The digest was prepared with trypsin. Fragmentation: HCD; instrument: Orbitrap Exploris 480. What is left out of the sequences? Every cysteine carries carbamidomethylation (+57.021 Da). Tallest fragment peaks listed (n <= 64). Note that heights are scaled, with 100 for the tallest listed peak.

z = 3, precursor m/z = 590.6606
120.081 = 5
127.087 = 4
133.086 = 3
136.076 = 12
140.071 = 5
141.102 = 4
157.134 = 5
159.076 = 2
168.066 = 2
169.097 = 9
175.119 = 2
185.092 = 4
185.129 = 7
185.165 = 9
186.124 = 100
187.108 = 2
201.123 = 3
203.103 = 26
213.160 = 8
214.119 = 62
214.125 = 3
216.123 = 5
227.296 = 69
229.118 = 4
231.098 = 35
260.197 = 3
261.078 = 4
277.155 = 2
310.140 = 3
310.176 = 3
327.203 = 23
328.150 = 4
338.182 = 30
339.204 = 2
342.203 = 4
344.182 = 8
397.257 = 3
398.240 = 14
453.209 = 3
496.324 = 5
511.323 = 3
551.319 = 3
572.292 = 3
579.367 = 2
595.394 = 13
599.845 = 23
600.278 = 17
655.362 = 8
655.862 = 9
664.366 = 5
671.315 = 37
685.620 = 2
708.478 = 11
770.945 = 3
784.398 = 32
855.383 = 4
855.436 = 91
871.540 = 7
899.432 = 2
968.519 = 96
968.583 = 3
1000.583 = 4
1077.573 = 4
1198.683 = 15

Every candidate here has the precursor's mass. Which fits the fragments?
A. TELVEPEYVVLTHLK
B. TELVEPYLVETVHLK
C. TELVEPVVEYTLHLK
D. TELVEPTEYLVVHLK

Candidate D: TELVEPTEYLVVHLK. b and y ions that find a matching peak: 9 for A, 10 for B, 9 for C and 15 for D.

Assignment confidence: very high
Annotation:
| m/z | ion |
|---|---|
| 260.197 | y2 |
| 397.257 | y3 |
| 496.324 | y4 |
| 595.394 | y5 |
| 708.478 | y6 |
| 871.540 | y7 |
| 1000.583 | y8 |
| 551.319 | y9^2 |
| 1198.683 | y10 |
| 599.845 | y10^2 |
| 664.366 | y11^2 |
| 231.098 | b2 |
| 344.182 | b3 |
| 572.292 | b5 |
| 899.432 | b8 |
| 655.362 | y11-H2O^2 |
| 203.103 | a2 |
| 310.140 | internal EPT-H2O |
| 328.150 | internal EPT |
| 342.203 | internal ELV |
| 136.076 | Imm-Y |
| 655.862 | y11-H2O^2 isotope |